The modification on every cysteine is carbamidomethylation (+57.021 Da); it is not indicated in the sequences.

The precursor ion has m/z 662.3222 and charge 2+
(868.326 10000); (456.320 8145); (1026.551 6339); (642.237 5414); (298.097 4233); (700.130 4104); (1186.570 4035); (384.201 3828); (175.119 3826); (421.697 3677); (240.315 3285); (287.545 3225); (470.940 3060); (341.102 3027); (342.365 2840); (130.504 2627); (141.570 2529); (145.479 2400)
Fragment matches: 456.320 = y(4), 1026.551 = y(9), 1186.570 = y(10), 298.097 = b(2), 642.237 = b(5), 868.326 = b(7)
Potential peptides:
- HCTDQPEPLVK [fairly high, 90%]
Modifications: only the fixed ones | Formula: C56H90N16O19S | Share of listed intensity explained: 50% | Bonds covered: 4 of 10 | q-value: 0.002 | Order not fixed by the main ion series: T3-Q5, P6-E7, P8-K11

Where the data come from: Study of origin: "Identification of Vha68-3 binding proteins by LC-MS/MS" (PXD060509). The sample comes from Drosophila melanogaster. The study identifies proteins that bind Vha68-3 in Drosophila S2 cells. HA-tagged Vha68-3 was expressed and immunoprecipitated with anti-HA beads, and bound proteins were identified by label-free LC-MS/MS and compared with a control immunoprecipitation. Sample conditions: strain: S2 cell line; material: cells; extract: anti-HA immunoprecipitate, in-gel digest. Peptides were produced with trypsin as the protease. Measured on Orbitrap Fusion Lumos. These are deconvoluted peaks, so an ion of higher charge, the precursor included, can appear at its 1+ m/z.